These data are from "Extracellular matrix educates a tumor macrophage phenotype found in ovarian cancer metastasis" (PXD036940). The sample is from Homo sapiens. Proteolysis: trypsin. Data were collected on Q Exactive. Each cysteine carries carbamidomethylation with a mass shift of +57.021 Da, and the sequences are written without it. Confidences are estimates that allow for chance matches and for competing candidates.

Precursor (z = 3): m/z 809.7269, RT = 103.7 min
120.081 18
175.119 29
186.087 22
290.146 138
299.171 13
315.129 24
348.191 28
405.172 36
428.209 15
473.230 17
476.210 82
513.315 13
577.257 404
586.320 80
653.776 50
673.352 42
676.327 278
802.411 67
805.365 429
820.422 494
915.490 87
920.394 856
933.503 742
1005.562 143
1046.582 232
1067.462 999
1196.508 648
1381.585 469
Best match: KNTEISFILGQEFDEVTADDR
ID confidence: 99%
Runners-up: none
Modified residues: none
Molecular formula: C105H163N27O39
Theoretical neutral mass: 2426.1601 Da
Mass error: -0.5 ppm
Intensity explained: 97%
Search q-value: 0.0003
From protein: Fatty acid-binding protein, adipocyte (FABP4, P15090)
Protein positions: 59-79
Protein's organism: Homo sapiens
Observed mass: 2426.159 Da
Order not shown by the fragments: K1-E4, G10-Q11
Fragment ions:
120.081 18 immonium F
175.119 29 y(1)+
186.087 22 int(GQ)
290.146 138 y(2)+
299.171 13 int(LGQ)
315.129 24 int(GQE)
348.191 28 int(ISF)
405.172 36 y(3)+
428.209 15 unassigned
473.230 17 b(4)+
476.210 82 y(4)+
513.315 13 unassigned
577.257 404 y(5)+
586.320 80 b(5)+
653.776 50 y(11)-H2O++
673.352 42 b(6)+
676.327 278 y(6)+
802.411 67 b(7)-H2O+
805.365 429 y(7)+
820.422 494 b(7)+
915.490 87 b(8)-H2O+
920.394 856 y(8)+
933.503 742 b(8)+
1005.562 143 unassigned
1046.582 232 b(9)+
1067.462 999 y(9)+
1196.508 648 y(10)+
1381.585 469 y(12)+